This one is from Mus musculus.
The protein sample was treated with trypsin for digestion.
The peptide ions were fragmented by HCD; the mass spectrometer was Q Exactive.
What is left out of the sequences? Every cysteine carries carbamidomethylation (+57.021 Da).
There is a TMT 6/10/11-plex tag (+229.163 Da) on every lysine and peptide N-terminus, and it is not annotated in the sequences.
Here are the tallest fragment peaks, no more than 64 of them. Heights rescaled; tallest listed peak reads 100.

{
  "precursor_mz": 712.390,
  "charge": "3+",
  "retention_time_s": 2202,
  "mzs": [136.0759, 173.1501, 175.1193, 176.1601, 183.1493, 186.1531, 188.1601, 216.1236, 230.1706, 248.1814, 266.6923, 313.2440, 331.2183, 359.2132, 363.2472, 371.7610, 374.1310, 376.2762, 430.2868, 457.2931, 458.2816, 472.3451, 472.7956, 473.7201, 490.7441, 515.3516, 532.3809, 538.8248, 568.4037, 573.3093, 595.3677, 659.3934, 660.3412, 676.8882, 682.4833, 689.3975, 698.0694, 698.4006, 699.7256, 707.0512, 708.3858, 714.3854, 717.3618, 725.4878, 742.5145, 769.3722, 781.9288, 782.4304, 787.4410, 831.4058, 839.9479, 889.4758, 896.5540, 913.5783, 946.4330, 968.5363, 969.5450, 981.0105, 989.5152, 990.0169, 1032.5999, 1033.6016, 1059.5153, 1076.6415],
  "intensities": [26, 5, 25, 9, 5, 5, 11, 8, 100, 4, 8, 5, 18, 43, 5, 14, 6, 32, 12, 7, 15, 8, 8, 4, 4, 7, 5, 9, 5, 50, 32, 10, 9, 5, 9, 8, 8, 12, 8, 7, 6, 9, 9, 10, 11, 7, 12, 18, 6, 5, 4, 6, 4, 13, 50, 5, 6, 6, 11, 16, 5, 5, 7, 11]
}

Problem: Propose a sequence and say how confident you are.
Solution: EVDSGNDIYGNPIKR (prob. 0.99)

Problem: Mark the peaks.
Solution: 175.1193 = y1; 532.3809 = y2; 266.6923 = y2 2+; 742.5145 = y4; 371.7610 = y4 2+; 913.5783 = y6; 457.2931 = y6 2+; 1076.6415 = y7; 538.8248 = y7 2+; 595.3677 = y8 2+; 781.9288 = y12 2+; 359.2132 = b1; 458.2816 = b2; 573.3093 = b3; 660.3412 = b4; 717.3618 = b5; 831.4058 = b6; 946.4330 = b7; 1059.5153 = b8; 515.3516 = y2-NH3; 725.4878 = y4-NH3; 363.2472 = y4-NH3 2+; 896.5540 = y6-NH3; 331.2183 = a1; 430.2868 = a2; 374.1310 = int(DSGN); 568.4037 = int(PIK); 136.0759 = imm Y; 230.1706 = cleaved tag; 782.4304 = y12 2+ isotope

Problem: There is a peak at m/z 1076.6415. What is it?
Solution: Assignment for m/z 1076.6415: y7, i.e. the last 7 residues (YGNPIKR), charge 1+.

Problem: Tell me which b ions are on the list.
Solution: b1, b2, b3, b4, b5, b6, b7 and b8.

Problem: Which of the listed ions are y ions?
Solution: y1, y2, y4, y6, y7, y8 and y12.

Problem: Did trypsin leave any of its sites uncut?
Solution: No cut occurred after K14, so the count is 1.